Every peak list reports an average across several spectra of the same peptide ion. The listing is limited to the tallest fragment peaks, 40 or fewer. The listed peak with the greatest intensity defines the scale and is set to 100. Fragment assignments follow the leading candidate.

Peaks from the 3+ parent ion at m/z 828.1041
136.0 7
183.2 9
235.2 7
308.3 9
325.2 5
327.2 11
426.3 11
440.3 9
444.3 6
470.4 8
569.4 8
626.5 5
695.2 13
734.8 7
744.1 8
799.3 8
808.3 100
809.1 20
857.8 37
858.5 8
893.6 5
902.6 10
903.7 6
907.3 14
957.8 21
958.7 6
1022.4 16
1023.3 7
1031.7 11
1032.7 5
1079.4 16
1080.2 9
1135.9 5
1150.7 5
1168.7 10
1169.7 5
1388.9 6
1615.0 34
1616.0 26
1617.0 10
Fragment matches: 470.4 (y4), 626.5 (y5 +R), 902.6 (y7 +YL), 1031.7 (y8 +E), 1168.7 (y9 +H), 1388.9 (y11 +GY), 695.2 (y11++), 1615.0 (y13 +PE), 808.3 (y13++), 857.8 (y14++ +V), 907.3 (y15++ +V), 957.8 (y16++ +T), 1022.4 (y17++ +E), 1079.4 (y18++ +N), 1135.9 (y19++ +L), 440.3 (b4), 569.4 (b5 +E), 1150.7 (y9-H2O), 308.3 (b3-H2O), 136.0 (imm Y), 903.7 (y7 M+1), 1032.7 (y8 M+1), 1169.7 (y9 M+1), 1616.0 (y13 M+1)
Peptide: DPLNETVVPEGYHEYLRPLIK (confident)
PTMs: none; Explained intensity: 74%

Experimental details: Species: Zea mays. Acquired with HCD fragmentation. Expect fragment mass errors of up to 0.5 m/z.